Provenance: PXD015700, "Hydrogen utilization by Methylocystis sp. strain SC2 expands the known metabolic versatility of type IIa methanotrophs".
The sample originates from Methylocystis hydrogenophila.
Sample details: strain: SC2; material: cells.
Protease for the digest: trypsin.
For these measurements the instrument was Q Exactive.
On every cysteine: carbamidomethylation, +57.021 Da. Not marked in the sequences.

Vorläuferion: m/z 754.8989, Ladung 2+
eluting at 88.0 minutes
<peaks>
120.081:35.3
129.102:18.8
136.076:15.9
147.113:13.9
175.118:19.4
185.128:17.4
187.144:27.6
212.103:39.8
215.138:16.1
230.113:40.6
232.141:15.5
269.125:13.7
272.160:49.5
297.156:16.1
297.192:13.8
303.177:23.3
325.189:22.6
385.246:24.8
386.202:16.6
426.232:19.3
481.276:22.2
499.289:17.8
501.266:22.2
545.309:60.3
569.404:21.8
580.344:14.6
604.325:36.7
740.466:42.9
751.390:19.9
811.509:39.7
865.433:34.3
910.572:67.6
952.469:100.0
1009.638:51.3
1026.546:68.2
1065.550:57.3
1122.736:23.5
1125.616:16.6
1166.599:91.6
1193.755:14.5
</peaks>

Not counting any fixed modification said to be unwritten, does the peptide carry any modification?
None.

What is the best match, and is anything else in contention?
GATITLSNFGMIAGR
Assignment confidence: confident, 99%

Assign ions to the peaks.
y1 at 175.118, y2 at 232.141, y3 at 303.177, y6 at 604.325, y7 at 751.390, y8 at 865.433, y9 at 952.469, y10 at 1065.550, y11 at 1166.599, b3 at 230.113, b3-H2O at 212.103, b4-H2O at 325.189, b5-H2O at 426.232, internal IA at 185.128, internal TI-CO at 187.144, internal TI at 215.138, imm F at 120.081
Apparently also in the isolation window: SALIVPIDLSPQEK (2+, m/z 755.43): y1 at 147.113, b3 at 272.160, b4 at 385.246, y4 at 501.266, y9 at 1026.546, y10 at 1125.616